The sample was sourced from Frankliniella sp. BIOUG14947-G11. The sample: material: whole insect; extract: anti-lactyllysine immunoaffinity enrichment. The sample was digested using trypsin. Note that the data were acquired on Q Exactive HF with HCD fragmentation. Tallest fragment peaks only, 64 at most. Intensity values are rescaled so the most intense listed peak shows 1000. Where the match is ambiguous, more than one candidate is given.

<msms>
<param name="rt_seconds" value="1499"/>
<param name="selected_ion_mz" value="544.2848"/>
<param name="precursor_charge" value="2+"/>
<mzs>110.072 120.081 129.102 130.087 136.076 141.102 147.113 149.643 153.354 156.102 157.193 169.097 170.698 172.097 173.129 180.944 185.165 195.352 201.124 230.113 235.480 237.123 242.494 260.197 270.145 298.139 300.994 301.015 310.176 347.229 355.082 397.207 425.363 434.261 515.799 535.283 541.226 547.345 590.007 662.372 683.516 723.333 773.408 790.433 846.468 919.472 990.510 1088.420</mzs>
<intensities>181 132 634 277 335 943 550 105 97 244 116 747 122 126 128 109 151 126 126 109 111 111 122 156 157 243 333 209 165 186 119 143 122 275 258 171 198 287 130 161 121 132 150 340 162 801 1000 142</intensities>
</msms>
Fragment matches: y1 +K 147.113; y2 +I 260.197; y3 +S 347.229; y4 +S 434.261; y5 +I 547.345; y6 +D 662.372; y7 +Q 790.433; y8 +E 919.472; y9 +A 990.510; b2 +PA 169.097; b3 +E 298.139; b5 +QD 541.226; y1-H2O 129.102; y1-NH3 130.087; y7-NH3 773.408; b7-H2O 723.333; a2 141.102; a3 270.145; p-H2O^2 535.283; int IS-CO 173.129; int IS 201.124
Best hit: PAEQDISSIK
Reliability: near certain, 99%
Theoretical neutral mass: 1086.5557 Da | Precursor mass error: -0.6 ppm | Cleavages seen: 9 of 9 | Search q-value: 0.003 | Precursor neutral mass: 1086.555 Da | Order not shown by the fragments: none